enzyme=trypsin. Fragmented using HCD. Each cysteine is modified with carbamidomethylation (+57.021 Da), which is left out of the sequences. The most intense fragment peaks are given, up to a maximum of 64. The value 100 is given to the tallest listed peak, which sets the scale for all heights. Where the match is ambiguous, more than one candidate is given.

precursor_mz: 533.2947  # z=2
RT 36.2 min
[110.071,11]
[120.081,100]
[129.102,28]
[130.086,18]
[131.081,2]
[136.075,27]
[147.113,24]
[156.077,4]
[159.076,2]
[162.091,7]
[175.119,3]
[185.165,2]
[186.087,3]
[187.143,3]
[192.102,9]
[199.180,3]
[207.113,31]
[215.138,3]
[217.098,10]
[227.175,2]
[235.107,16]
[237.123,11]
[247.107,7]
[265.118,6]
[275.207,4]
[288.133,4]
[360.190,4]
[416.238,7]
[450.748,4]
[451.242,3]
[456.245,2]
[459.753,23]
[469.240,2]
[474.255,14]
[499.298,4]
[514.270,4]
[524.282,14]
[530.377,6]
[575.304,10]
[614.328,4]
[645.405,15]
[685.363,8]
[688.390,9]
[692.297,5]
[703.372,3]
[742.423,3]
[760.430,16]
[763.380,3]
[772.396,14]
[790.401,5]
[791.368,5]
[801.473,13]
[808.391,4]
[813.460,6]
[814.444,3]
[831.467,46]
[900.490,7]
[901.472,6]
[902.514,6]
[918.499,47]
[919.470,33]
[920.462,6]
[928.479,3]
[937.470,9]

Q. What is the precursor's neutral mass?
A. Subtract 1.00728 from the m/z and multiply the result by 2: 1064.575 Da.

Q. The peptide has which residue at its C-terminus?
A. Lysine, symbol K.

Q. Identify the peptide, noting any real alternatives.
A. YTLLTPTEK (prob. 99%)

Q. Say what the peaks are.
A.
| m/z | ion |
|---|---|
| 147.113 | y1 |
| 474.255 | y4 |
| 575.304 | y5 |
| 688.390 | y6 |
| 801.473 | y7 |
| 902.514 | y8 |
| 265.118 | b2 |
| 919.470 | b8 |
| 129.102 | y1-H2O |
| 130.086 | y1-NH3 |
| 456.245 | y4-H2O |
| 247.107 | b2-H2O |
| 360.190 | b3-H2O |
| 901.472 | b8-H2O |
| 237.123 | a2 |
| 136.075 | immonium Y |

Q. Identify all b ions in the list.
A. b2 and b8.